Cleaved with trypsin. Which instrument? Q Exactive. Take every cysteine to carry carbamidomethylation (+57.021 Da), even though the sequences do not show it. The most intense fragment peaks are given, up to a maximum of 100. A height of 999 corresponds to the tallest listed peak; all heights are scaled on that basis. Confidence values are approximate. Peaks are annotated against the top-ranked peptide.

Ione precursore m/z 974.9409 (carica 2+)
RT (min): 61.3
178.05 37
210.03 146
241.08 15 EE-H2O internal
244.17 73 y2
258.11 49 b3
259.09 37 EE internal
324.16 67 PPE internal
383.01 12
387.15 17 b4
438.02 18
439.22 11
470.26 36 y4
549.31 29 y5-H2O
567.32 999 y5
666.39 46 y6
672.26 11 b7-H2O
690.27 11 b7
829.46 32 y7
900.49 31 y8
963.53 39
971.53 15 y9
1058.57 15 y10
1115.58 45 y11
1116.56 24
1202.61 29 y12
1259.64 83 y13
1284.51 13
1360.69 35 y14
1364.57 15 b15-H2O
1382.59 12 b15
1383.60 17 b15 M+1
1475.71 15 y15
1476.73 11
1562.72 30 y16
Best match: GAEESDTGSGSAAYVPPEPK (99%)
Modifications: none; Precursor mass error: -1.3 ppm; Intensity explained: 85%; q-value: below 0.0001; Residues the ladder does not order: G1-E3, P17-E18, P19-K20